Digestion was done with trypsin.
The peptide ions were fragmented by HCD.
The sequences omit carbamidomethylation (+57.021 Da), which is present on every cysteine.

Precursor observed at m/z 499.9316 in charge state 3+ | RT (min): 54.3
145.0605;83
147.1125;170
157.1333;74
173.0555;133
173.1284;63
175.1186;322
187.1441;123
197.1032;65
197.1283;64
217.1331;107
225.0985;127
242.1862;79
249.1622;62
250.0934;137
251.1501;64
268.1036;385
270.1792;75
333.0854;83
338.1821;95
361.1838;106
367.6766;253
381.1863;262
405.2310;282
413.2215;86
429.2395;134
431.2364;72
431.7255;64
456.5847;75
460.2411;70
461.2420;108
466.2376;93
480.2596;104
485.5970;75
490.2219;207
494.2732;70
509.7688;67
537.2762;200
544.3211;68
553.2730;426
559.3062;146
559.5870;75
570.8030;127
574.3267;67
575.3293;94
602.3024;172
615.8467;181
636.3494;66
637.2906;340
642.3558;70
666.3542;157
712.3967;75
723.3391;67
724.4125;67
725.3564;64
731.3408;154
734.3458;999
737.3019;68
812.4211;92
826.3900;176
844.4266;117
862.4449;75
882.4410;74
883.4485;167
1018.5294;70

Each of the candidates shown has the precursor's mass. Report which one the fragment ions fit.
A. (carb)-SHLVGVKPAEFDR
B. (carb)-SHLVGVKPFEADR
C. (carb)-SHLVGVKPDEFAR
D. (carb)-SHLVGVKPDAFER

Answer: B

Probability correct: 0.99
Identified fragments: 175.1186 [y1], 250.0934 [b2-H2O], 251.1501 [HL internal], 268.1036 [b2], 270.1792 [LVG internal], 361.1838 [y3], 367.6766 [y6++], 381.1863 [b3], 431.7255 [y7++], 456.5847 [y12+++], 480.2596 [b4], 490.2219 [y4], 509.7688 [y9++], 537.2762 [b5], 559.3062 [y10++], 615.8467 [y11++], 636.3494 [b6], 637.2906 [y5], 734.3458 [y6], 844.4266 [y7-H2O], 862.4449 [y7], 1018.5294 [y9]